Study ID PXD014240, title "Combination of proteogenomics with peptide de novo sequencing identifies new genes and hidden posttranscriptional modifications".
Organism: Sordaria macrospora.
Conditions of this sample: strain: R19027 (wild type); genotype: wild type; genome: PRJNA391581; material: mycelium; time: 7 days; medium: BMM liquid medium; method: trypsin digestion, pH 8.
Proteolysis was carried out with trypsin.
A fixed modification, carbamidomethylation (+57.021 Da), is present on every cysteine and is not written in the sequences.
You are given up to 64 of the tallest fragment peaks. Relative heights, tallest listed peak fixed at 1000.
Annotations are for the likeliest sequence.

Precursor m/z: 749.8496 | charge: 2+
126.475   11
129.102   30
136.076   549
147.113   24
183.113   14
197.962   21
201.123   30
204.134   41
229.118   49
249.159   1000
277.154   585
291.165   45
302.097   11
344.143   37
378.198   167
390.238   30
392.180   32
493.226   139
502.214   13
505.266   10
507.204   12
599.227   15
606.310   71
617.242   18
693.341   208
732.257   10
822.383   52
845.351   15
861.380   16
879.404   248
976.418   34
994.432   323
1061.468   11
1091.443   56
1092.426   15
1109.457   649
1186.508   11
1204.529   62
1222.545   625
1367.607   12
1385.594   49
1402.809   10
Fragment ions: y(1) +K = 147.113, y(2) +G = 204.134, y(3) +S = 291.165, y(4) +S = 378.198, y(5) +D = 493.226, y(6) +L = 606.310, y(7) +S = 693.341, y(8) +E = 822.383, y(9) +G = 879.404, y(10) +D = 994.432, y(11) +D = 1109.457, y(12) +L = 1222.545, y(13) +Y = 1385.594, b(2) +LY = 277.154, b(3) +L = 390.238, b(4) +D = 505.266, y(1)-H2O = 129.102, y(10)-H2O = 976.418, y(11)-H2O = 1091.443, y(11)-NH3 = 1092.426, y(12)-H2O = 1204.529, y(13)-H2O = 1367.607, a(2) = 249.159, int(SL-H2O) = 183.113, int(SL) = 201.123, int(LD) = 229.118, int(DGE) = 302.097, int(LDD) = 344.143, int(YLD) = 392.180, int(YLDD) = 507.204, imm Y = 136.076
Putative peptide: LYLDDGESLDSSGK (high, 99%)
Modified residues: none
Precursor mass error: +0.8 ppm
Bonds covered: 13 of 13
Species: Sordaria macrospora
Neutral mass: 1497.685 Da